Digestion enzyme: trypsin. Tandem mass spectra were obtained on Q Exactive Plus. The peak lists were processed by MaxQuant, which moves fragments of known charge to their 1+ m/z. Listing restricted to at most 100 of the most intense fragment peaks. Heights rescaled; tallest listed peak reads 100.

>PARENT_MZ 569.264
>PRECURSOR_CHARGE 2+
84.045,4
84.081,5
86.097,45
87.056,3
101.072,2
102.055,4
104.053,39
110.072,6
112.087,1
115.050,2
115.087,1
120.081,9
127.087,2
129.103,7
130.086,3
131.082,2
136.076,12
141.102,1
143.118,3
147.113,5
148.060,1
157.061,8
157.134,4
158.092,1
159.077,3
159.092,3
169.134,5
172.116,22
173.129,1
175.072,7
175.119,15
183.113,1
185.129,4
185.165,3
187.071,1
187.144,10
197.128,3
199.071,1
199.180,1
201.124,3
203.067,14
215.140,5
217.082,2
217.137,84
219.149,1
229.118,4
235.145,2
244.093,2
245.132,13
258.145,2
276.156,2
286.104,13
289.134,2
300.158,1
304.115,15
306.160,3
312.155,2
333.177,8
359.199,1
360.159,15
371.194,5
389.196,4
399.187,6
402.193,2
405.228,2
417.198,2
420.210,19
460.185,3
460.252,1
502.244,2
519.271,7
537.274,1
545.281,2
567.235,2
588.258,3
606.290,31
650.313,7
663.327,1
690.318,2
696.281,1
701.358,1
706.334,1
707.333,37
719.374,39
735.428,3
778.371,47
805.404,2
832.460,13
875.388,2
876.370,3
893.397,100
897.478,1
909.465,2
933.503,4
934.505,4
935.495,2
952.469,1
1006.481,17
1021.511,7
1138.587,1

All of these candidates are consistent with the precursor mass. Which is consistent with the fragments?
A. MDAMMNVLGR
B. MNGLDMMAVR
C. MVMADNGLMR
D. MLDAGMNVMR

Answer: D, MLDAGMNVMR. How many b and y ions match? 2 for A, 2 for B, 3 for C and 11 for D.

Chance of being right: 0.99
Marked peaks: {"y8": 893.397, "a2": 217.137, "y7": 778.371, "immonium L/I": 86.097, "immonium M": 104.053, "y6": 707.333, "y9": 1006.481, "b3": 360.159, "y1": 175.119, "b2": 245.132, "y4": 519.271, "y5": 650.313, "internal-LD": 229.118, "y2": 306.160, "internal-LD-CO": 201.124, "internal-DA-CO": 159.077, "y8-NH3": 876.370, "immonium N": 87.056, "y8-H2O": 875.388, "y3": 405.228, "y2-NH3": 289.134, "internal-DAG": 244.093, "y4-NH3": 502.244, "y1-NH3": 158.092, "internal-DA": 187.071, "immonium R-NH3": 112.087}